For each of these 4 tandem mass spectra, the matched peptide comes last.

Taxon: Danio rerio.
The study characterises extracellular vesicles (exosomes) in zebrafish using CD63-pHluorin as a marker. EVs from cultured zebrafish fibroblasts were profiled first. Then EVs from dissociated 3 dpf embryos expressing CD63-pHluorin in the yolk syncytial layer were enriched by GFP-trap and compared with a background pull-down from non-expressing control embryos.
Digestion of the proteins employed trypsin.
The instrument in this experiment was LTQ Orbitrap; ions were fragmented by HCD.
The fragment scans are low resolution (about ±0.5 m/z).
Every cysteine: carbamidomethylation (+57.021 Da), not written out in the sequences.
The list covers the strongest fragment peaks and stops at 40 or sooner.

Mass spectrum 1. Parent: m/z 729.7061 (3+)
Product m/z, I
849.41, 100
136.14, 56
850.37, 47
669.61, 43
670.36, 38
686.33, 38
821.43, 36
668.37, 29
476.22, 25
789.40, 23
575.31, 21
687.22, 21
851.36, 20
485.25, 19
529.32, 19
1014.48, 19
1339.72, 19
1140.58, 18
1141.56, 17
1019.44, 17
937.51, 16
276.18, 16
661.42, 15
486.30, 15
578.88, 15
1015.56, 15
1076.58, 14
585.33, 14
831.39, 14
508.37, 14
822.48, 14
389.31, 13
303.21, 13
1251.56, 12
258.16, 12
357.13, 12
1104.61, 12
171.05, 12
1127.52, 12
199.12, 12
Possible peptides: {"VRTDITYPTGFM[Oxidation]DVVSIEK": "99%"}
Elemental formula: C97H155N23O32S
Monoisotopic mass: 2186.0929 Da
Share of listed intensity explained: 63%
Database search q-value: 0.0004
Assigned peaks: 276.18 [y_2]; 389.31 [y_3]; 476.22 [y_4]; 575.31 [y_5]; 789.40 [y_7]; 1140.58 [y_10]; 669.61 [y_12^2]; 357.13 [b_3]; 585.33 [b_5]; 686.33 [b_6]; 849.41 [b_7]; 1104.61 [b_10]; 1251.56 [b_11]; 258.16 [y_2-18]; 668.37 [b_6-18]; 831.39 [b_7-18]; 821.43 [a_7]; 136.14 [imm. Y]; 687.22 [b_6 13C]; 850.37 [b_7 13C]

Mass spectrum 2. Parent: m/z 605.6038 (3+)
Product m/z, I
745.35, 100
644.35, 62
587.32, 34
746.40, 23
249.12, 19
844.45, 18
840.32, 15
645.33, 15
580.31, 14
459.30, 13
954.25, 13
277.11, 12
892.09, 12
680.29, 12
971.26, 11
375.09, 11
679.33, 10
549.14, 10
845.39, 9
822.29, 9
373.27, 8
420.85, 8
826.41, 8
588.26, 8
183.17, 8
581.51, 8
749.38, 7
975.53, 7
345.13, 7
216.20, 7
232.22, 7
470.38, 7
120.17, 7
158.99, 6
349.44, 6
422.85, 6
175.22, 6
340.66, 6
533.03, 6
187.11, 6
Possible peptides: {"FETGNMCMVTGGANLGR": "99%"}
Elemental formula: C73H119N23O25S3
Monoisotopic mass: 1813.7910 Da
Share of listed intensity explained: 77%
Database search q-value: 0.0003
Assigned peaks: 175.22 [y_1]; 232.22 [y_2]; 345.13 [y_3]; 459.30 [y_4]; 587.32 [y_6]; 644.35 [y_7]; 745.35 [y_8]; 373.27 [y_8^2]; 844.45 [y_9]; 422.85 [y_9^2]; 975.53 [y_10]; 277.11 [b_2]; 549.14 [b_5]; 680.29 [b_6]; 340.66 [b_6^2]; 840.32 [b_7]; 420.85 [b_7^2]; 971.26 [b_8]; 826.41 [y_9-18]; 822.29 [b_7-18]; 249.12 [a_2]; 588.26 [y_6 13C]; 645.33 [y_7 13C]; 746.40 [y_8 13C]; 845.39 [y_9 13C]

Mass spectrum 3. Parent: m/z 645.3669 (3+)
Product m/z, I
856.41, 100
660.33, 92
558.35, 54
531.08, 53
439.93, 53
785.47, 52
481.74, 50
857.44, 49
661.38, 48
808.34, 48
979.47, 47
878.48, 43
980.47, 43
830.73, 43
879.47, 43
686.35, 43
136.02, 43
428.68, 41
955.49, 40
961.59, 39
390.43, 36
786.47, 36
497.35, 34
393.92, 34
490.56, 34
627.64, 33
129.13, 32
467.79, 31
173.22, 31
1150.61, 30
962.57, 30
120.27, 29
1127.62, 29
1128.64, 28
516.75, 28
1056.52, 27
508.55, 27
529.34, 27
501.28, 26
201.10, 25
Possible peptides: {"RVIQYFATVAVQGPEKK": "99%"}
Elemental formula: C89H144N24O24
Monoisotopic mass: 1933.0785 Da
Share of listed intensity explained: 59%
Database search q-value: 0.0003
Assigned peaks: 501.28 [y_4]; 558.35 [y_5]; 686.35 [y_6]; 785.47 [y_7]; 856.41 [y_8]; 428.68 [y_8^2]; 955.49 [y_9]; 1056.52 [y_10]; 1127.62 [y_11]; 497.35 [b_4]; 660.33 [b_5]; 878.48 [b_7]; 439.93 [b_7^2]; 979.47 [b_8]; 490.56 [b_8^2]; 830.73 [b_15^2]; 516.75 [y_14-18^3]; 129.13 [a_1]; 136.02 [imm. Y]; 661.38 [b_5 13C]; 857.44 [y_8 13C]

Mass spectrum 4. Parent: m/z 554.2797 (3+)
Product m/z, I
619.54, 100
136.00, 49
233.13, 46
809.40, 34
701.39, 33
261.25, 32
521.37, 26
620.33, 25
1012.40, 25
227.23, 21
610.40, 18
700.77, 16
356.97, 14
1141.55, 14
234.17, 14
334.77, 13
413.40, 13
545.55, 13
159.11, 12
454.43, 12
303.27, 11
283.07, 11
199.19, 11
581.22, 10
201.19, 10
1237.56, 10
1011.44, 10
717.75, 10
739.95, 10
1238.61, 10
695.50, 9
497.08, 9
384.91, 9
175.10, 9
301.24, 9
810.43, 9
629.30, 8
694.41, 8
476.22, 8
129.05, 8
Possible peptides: {"IFYPETTDIYDRK": "95%"}
Elemental formula: C77H113N17O24
Monoisotopic mass: 1659.8144 Da
Share of listed intensity explained: 56%
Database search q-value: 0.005
Assigned peaks: 303.27 [y_2]; 581.22 [y_4]; 694.41 [y_5]; 809.40 [y_6]; 1011.44 [y_8]; 1237.56 [y_10]; 619.54 [y_10^2]; 413.40 [y_10^3]; 700.77 [y_11^2]; 261.25 [b_2]; 521.37 [b_4]; 610.40 [y_10-18^2]; 233.13 [a_2]; 136.00 [imm. Y]; 810.43 [y_6 13C]; 1238.61 [y_10 13C]